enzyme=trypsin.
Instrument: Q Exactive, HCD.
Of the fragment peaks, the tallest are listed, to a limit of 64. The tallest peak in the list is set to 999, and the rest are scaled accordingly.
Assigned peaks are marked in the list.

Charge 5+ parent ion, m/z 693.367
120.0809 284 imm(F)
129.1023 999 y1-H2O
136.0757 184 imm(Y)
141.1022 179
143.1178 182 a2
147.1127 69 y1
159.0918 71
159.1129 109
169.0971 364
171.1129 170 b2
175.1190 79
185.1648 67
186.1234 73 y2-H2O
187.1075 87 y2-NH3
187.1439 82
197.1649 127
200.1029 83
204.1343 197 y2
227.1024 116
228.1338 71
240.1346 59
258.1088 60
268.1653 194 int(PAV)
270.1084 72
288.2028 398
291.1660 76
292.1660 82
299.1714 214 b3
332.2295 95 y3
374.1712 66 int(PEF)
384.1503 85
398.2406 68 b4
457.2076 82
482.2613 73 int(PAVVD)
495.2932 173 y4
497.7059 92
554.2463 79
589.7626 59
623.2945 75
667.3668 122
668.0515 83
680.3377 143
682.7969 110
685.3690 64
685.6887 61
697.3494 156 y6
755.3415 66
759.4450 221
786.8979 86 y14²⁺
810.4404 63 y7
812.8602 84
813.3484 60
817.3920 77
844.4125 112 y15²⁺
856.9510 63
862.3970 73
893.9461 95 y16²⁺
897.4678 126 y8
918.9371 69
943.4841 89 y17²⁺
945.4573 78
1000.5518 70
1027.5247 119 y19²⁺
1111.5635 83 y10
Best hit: VAQVQKPAPEFTLPAVVDGEFKDVSLSDYKGK, probability 99%
Modifications: none | Chemical formula: C158H248N38O49 | Theoretical neutral mass: 3461.8082 Da | Share of listed intensity explained: 50% | Bonds covered: 16 of 31 | Precursor neutral mass: 3461.799 Da | Residues whose order the peaks leave open: V1-A2, Q5-L13, P14-A15, G19-K22, D23-V24, S27-D28